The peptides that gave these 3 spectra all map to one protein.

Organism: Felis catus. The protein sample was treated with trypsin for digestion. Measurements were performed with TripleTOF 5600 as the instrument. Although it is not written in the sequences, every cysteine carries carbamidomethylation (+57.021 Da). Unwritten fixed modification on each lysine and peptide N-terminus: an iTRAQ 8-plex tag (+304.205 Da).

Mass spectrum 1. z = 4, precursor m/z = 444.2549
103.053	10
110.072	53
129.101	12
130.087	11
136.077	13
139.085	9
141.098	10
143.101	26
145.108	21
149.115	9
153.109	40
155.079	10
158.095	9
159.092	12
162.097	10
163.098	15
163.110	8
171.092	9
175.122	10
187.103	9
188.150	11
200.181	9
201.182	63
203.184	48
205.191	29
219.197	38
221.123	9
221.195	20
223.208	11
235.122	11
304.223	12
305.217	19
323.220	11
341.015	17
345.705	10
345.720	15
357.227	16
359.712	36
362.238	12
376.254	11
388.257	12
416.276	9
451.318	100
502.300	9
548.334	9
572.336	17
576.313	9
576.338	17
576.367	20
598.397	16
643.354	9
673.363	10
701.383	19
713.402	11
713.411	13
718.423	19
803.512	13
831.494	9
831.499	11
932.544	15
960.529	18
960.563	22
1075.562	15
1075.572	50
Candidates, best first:
* RQELEDTFK (99%)
Ion assignments: 359.712 = b3 2+; 451.318 = y1; 572.336 = b2-NH3; 598.397 = y2; 701.383 = b3-NH3; 718.423 = b3; 803.512 = a4; 831.499 = b4; 932.544 = a5; 960.529 = b5; 1075.572 = b6

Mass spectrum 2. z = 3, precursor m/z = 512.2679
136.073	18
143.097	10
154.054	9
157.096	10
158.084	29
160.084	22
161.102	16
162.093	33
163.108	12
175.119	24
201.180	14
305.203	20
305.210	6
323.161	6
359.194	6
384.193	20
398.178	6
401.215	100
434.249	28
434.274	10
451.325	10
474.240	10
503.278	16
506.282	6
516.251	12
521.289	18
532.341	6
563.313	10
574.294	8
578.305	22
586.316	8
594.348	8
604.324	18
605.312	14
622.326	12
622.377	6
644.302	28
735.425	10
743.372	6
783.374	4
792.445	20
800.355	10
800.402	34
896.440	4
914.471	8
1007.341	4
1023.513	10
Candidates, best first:
* ESTLGVQDPER (99%)
Ion assignments: 157.096 = GV internal; 175.119 = y1; 359.194 = STLG internal; 384.193 = y3-NH3; 401.215 = y3; 434.249 = b1; 503.278 = b2-H2O; 516.251 = y4; 521.289 = b2; 594.348 = a3; 604.324 = b3-H2O; 622.326 = b3; 644.302 = y5; 735.425 = b4; 743.372 = y6; 783.374 = y7-NH3; 792.445 = b5; 800.402 = y7; 896.440 = y8-NH3

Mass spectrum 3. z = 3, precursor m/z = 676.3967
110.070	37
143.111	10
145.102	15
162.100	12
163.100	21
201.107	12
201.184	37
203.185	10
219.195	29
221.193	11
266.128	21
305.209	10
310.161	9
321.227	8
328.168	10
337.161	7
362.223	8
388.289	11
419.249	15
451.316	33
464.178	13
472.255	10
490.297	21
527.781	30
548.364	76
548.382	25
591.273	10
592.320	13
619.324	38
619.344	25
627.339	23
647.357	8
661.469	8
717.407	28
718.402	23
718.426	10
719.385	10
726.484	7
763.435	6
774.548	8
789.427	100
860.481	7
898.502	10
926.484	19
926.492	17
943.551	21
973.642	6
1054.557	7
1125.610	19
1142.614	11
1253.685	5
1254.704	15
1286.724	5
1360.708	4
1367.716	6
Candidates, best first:
* NAEVAHQAQLIPK (99%)
Ion assignments: 110.070 = imm. H; 337.161 = AHQ internal; 419.249 = b1; 451.316 = y1; 490.297 = b2; 527.781 = b7 2+; 548.364 = y2; 619.344 = b3; 627.339 = b9 2+; 718.402 = b4; 774.548 = y4; 789.427 = b5; 898.502 = a6; 926.492 = b6; 973.642 = y6; 1054.557 = b7; 1125.610 = b8

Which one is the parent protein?
WDFY family member 4 (WDFY4, A0ABI7WG71).